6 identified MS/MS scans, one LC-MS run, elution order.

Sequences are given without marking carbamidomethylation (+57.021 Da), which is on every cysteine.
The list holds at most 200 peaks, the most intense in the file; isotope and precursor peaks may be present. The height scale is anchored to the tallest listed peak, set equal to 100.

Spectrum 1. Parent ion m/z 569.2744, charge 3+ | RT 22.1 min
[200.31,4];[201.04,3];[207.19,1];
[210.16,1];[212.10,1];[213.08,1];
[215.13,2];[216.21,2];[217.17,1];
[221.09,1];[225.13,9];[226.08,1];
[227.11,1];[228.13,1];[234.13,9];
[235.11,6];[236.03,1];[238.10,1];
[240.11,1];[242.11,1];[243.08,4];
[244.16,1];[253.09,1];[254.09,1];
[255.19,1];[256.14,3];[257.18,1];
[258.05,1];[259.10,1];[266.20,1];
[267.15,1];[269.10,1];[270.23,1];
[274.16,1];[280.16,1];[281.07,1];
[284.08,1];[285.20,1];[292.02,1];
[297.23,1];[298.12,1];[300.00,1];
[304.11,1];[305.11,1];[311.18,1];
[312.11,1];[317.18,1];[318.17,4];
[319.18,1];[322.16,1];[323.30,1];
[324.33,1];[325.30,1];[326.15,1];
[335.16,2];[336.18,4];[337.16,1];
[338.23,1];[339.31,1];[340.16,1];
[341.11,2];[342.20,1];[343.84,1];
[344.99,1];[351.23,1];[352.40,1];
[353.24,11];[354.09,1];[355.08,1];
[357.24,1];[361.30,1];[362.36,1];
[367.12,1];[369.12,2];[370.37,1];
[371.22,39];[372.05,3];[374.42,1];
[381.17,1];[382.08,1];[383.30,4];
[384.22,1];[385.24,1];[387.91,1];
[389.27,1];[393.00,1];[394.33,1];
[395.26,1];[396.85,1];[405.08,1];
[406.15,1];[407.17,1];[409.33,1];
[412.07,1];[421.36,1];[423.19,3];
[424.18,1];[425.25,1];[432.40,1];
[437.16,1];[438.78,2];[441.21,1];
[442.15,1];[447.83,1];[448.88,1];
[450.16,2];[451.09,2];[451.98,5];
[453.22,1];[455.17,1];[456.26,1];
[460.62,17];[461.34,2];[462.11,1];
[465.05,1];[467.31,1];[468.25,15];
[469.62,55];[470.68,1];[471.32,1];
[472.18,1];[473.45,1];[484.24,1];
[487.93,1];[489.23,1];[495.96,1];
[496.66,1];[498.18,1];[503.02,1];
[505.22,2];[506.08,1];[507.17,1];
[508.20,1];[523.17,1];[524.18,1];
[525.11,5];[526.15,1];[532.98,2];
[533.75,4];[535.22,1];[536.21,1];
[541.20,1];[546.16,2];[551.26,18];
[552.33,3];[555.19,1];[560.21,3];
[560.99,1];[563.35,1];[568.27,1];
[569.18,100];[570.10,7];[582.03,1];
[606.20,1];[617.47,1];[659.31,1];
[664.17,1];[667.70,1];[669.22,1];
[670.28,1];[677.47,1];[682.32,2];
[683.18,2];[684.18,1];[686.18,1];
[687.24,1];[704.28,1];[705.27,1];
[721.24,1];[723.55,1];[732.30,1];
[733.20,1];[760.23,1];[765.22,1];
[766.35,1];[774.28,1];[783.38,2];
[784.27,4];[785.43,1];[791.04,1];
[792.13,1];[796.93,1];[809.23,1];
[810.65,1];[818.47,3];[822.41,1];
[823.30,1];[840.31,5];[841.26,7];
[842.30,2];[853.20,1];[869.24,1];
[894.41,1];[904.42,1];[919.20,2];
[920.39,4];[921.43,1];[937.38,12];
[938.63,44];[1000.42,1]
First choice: LEETASEKPDSIACR
How sure: 90%
Assignments: b10²⁺ (551.26) | b2-H2O (225.13) | b2 (243.08) | y7 (818.47) | a2 (215.13) | y2 (335.16)

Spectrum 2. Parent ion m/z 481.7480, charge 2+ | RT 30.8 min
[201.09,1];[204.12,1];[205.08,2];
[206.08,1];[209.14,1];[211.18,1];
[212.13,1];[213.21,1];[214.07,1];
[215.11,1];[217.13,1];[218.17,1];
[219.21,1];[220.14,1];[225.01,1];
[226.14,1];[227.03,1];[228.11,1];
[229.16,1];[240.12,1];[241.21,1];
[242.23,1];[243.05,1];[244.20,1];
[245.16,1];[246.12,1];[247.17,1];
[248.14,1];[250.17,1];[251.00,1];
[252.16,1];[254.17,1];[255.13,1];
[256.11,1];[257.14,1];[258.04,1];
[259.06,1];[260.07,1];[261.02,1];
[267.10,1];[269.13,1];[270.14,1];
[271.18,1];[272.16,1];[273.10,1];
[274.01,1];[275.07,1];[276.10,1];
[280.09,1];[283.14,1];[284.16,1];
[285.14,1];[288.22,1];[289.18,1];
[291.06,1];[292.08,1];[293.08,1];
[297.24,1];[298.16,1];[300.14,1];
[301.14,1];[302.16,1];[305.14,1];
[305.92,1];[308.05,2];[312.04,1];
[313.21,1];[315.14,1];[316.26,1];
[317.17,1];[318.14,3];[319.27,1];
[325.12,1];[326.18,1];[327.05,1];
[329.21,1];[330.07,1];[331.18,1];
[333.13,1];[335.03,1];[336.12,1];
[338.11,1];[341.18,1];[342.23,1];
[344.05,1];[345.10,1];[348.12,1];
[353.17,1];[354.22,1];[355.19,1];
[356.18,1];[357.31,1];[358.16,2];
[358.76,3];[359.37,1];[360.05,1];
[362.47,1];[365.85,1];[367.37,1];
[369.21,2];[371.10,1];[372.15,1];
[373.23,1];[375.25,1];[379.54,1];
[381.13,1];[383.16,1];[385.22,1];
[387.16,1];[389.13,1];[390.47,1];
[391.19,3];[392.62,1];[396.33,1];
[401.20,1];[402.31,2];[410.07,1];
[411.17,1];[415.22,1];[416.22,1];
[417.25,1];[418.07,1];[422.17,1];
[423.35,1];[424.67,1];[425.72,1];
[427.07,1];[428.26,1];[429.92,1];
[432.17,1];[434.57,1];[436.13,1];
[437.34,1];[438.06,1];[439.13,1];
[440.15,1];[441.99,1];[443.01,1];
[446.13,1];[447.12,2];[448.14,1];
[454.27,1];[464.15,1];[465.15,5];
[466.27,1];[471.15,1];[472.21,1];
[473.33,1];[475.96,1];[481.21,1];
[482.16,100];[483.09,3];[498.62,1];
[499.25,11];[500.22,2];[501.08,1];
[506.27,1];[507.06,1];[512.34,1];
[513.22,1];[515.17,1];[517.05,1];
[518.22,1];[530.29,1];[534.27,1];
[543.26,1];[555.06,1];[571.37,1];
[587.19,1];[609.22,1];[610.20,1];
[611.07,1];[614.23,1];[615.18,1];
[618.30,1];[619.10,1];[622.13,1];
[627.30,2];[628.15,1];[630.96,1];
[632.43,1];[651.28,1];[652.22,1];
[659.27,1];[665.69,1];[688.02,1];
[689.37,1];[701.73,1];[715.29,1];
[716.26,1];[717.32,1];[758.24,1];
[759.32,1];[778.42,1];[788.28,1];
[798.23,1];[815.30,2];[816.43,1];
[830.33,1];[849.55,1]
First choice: FGMQPGGIR
How sure: 99%
Assignments: y5 (499.25) | b3-H2O (318.14) | b4-NH3 (447.12) | a3 (308.05) | y5 iso1 (500.22) | y6 (627.30) | y8 (815.30) | y4 (402.31) | b2 (205.08) | y7 (758.24) | b4 (464.15) | y2-H2O (270.14) | b3 (336.12) | y8 iso1 (816.43) | b4-NH3 iso1 (448.14) | y6 iso1 (628.15) | y7 iso1 (759.32)

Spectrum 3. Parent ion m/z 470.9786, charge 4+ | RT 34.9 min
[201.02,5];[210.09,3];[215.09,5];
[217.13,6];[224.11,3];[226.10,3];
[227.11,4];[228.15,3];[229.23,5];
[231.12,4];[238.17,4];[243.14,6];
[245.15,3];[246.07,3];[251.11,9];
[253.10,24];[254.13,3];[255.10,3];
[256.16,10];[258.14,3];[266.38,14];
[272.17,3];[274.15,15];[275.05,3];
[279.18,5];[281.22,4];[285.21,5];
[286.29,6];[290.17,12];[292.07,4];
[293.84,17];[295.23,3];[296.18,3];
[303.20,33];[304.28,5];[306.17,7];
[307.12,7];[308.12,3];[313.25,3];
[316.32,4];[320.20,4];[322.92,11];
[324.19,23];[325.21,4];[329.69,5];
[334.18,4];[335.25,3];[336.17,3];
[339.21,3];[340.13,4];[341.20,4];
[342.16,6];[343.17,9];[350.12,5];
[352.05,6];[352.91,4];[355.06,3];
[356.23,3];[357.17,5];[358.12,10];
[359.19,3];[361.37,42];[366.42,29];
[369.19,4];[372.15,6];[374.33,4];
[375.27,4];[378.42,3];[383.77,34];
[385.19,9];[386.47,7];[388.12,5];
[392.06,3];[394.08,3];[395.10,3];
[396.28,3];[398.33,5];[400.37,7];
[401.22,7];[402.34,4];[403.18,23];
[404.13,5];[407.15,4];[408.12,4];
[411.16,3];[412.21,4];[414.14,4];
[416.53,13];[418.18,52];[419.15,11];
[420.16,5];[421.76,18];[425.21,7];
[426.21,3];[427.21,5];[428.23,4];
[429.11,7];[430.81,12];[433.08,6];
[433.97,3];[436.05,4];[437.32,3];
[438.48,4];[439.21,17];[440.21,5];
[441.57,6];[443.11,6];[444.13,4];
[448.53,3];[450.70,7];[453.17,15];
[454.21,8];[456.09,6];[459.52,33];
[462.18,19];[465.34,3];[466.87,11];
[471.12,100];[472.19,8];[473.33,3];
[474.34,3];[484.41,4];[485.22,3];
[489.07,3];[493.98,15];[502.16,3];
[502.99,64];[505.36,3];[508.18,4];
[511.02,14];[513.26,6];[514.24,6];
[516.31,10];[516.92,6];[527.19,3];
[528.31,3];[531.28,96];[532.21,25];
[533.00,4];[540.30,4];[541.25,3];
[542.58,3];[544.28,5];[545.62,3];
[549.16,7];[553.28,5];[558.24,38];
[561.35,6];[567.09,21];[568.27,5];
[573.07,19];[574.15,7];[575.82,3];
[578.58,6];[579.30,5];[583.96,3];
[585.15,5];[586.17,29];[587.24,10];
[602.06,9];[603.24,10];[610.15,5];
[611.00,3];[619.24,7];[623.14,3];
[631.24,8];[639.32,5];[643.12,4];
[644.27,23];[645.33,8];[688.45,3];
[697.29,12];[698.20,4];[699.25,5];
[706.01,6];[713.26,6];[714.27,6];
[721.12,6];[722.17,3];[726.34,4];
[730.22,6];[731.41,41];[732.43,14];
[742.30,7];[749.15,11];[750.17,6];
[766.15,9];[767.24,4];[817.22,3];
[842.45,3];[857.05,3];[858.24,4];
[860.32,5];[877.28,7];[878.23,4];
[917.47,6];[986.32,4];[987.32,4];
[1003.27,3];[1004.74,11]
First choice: FWHDYQSGESLLDRK
How sure: 99%
Assignments: y4 (531.28) | y9²⁺ (502.99) | y3 (418.18) | y6 (731.41) | y2 (303.20) | y8²⁺ (459.52) | b4 (586.17) | y6²⁺ (366.42) | y4 iso1 (532.21) | y5 (644.27) | b6²⁺ (439.21) | b4²⁺ (293.84) | b3-H2O (453.17) | y7²⁺ (430.81) | b5 (749.15) | y3 iso1 (419.15) | b4 iso1 (587.24) | y5 iso1 (645.33) | b6 (877.28) | b5 iso1 (750.17) | y8 (917.47) | b6 iso1 (878.23)

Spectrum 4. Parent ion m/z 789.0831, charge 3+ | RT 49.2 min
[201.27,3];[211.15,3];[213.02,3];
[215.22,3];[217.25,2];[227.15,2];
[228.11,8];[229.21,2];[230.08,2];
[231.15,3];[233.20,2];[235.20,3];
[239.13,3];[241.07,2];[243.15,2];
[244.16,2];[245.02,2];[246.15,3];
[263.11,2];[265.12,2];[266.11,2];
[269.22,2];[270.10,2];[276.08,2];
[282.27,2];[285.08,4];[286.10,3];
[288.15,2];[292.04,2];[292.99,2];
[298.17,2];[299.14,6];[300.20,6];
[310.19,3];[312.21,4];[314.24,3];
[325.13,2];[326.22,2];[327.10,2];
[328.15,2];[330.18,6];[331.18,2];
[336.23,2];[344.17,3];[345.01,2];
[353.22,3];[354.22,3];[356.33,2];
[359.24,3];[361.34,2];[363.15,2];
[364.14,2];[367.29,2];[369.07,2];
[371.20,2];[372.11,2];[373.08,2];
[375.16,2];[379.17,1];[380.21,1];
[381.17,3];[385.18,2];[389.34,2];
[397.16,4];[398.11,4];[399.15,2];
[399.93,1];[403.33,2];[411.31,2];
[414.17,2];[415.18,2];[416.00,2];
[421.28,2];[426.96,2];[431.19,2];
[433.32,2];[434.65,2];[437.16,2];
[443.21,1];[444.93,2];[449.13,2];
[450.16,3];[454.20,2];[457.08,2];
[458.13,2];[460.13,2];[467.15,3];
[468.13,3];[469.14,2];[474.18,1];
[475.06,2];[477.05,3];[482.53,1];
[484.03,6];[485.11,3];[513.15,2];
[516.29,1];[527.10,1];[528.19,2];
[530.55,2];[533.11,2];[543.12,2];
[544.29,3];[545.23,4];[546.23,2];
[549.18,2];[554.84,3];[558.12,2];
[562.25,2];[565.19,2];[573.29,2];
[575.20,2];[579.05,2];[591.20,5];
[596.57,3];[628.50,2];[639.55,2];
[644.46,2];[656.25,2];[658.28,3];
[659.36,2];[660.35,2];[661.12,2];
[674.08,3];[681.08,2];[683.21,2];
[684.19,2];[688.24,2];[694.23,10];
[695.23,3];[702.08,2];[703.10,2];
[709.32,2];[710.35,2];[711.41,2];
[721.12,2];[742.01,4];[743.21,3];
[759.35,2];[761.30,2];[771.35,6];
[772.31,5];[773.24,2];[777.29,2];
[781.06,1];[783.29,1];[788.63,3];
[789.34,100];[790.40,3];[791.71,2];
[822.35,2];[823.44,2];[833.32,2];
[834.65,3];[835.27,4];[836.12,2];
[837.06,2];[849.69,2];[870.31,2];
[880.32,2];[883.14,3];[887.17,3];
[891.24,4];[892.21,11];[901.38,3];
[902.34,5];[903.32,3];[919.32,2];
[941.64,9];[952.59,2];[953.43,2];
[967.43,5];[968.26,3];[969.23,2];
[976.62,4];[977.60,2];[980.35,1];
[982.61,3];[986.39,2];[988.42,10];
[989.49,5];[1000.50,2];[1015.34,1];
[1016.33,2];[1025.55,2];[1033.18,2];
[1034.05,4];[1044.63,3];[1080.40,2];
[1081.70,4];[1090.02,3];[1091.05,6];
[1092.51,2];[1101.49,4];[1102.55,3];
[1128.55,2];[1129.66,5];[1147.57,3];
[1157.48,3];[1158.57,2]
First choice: SVLNAVIGEHQHISWPLSSYK
How sure: 99%
Assignments: y6 (694.23) | b17²⁺ (941.64) | b3 (300.20) | y5²⁺ (299.14) | y4 (484.03) | y8 (967.43) | y12²⁺ (742.01) | y3 (397.16) | y14²⁺ (835.27) | y15²⁺ (891.24) | y17²⁺ (976.62) | y2 (310.19) | y6 iso1 (695.23) | y8 iso1 (968.26) | b4 (414.17) | y9 (1080.40) | y7 (880.32)

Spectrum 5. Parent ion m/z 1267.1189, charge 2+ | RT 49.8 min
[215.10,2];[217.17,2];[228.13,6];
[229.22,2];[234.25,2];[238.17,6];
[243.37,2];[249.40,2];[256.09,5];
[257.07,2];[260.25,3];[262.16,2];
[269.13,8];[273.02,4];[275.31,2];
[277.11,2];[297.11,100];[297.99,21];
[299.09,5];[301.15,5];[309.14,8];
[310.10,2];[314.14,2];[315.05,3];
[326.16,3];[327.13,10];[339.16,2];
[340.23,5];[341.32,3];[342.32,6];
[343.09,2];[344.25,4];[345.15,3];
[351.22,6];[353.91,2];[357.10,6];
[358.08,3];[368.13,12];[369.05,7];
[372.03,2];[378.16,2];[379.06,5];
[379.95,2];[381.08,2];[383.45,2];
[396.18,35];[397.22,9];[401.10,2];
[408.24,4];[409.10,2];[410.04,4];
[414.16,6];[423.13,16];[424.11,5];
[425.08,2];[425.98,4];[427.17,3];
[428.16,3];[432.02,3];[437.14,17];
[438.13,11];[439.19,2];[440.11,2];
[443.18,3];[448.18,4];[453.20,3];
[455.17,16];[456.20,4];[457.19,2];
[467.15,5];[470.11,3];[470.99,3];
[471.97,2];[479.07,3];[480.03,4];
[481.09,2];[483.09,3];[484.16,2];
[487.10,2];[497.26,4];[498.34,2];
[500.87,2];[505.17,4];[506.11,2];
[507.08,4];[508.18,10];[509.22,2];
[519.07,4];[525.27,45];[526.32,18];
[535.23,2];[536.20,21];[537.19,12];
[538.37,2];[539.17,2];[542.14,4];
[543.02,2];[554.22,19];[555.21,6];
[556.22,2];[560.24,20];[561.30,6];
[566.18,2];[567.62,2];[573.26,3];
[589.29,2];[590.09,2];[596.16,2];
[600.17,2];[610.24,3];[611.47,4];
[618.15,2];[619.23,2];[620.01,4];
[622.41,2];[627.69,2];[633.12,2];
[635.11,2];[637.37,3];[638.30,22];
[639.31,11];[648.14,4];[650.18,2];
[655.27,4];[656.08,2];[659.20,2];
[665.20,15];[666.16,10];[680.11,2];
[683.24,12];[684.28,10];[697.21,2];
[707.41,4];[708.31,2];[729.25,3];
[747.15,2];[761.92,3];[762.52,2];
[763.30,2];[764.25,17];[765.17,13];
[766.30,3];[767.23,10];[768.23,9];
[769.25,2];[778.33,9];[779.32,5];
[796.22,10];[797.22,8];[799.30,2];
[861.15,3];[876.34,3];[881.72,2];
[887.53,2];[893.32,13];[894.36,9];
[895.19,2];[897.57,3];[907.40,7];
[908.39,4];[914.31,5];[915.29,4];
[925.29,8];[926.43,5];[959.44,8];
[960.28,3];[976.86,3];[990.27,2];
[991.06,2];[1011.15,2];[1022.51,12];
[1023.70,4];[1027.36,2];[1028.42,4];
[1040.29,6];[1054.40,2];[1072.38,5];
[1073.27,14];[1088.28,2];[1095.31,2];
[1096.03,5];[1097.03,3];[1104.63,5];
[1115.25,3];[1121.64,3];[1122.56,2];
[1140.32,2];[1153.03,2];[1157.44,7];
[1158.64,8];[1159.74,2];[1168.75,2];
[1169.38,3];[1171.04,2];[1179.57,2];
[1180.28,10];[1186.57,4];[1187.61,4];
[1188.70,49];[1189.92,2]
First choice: SAPAQVEIEFNEPVEEGFHYIK
How sure: 99%
Assignments: b6-H2O (536.20) | y4 (560.24) | b6 (554.22) | b5-H2O (437.14) | y6 (764.25) | y3 (423.13) | b5 (455.17) | b7-H2O (665.20) | y7 (893.32) | y8 (1022.51) | b7 (683.24) | b4 (327.13) | b8 (796.22) | b8-H2O (778.33) | y7 iso1 (894.36) | b4-H2O (309.14) | b9 (925.29) | b9-H2O (907.40) | b6 iso1 (555.21) | y4 iso1 (561.30) | b3 (256.09) | b10 (1072.38) | y3 iso1 (424.11) | b9 iso1 (926.43) | y8 iso1 (1023.70) | b11 (1186.57) | b11 iso1 (1187.61) | y5 (707.41) | a7 (655.27) | b5 iso1 (456.20)

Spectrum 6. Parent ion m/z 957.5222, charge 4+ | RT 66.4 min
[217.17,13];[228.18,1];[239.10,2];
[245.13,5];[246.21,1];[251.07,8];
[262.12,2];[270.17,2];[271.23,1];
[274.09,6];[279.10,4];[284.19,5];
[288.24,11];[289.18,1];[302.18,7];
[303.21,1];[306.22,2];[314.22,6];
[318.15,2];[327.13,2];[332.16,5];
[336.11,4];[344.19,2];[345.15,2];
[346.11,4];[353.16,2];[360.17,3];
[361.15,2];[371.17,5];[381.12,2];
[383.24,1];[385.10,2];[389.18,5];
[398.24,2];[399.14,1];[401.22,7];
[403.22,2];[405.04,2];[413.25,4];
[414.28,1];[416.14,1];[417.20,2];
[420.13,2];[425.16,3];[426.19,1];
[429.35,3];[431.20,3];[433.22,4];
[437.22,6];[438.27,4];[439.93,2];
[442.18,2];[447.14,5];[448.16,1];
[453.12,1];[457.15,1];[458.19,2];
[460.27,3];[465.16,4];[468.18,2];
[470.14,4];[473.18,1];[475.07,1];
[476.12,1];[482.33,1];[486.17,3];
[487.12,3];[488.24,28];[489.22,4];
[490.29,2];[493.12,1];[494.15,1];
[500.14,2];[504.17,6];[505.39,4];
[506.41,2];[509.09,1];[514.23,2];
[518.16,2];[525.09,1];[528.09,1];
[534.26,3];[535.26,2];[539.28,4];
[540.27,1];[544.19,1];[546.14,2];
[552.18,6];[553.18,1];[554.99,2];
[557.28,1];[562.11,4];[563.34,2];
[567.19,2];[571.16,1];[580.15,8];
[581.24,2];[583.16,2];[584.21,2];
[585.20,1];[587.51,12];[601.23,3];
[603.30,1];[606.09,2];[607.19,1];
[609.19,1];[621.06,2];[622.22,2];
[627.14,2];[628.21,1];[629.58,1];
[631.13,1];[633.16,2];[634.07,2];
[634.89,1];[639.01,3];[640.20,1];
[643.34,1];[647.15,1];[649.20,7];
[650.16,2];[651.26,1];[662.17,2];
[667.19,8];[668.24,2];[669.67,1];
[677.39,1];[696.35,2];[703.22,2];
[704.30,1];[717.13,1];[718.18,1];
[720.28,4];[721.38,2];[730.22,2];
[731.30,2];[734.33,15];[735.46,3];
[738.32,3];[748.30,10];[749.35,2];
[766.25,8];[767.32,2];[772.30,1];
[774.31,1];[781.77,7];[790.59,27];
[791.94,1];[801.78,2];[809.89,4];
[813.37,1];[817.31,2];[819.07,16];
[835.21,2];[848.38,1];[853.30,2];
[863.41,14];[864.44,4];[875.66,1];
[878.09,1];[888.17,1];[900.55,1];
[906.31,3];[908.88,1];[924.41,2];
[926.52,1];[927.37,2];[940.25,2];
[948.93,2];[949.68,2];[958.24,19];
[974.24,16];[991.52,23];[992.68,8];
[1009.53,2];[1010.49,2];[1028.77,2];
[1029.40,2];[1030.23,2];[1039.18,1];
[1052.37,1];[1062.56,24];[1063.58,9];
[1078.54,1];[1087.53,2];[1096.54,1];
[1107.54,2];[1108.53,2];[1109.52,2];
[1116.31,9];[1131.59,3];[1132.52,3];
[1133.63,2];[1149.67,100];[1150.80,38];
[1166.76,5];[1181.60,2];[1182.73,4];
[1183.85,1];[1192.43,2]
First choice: GLLPGNGSLTSVLTVSTGVQPVFIGKPESIIMEQAMR
How sure: 85%
Assignments: y33³⁺ (1149.67) | y4-NH3 (488.24) | y8 (991.52) | b18-H2O²⁺ (819.07) | y2-H2O (288.24) | y6-NH3 (748.30) | y8 iso1 (992.68) | b6 (552.18) | b3 (284.19) | y4-NH3 iso1 (489.22) | b4 (381.12) | y6-NH3 iso1 (749.35) | b6 iso1 (553.18)

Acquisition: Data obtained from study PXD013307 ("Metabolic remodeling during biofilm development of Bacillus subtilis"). The sample derives from Bacillus subtilis subsp. subtilis NCIB 3610 = ATCC 6051 = DSM 10. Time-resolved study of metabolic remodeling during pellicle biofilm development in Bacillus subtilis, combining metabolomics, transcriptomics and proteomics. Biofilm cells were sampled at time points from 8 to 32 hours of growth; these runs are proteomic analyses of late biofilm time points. Sample conditions: strain: NCIB 3610; material: pellicle biofilm cells; time: 32 h. Peptides were produced with trypsin as the protease. Ion dissociation was performed by HCD. Fragment tolerance: 0.5 m/z.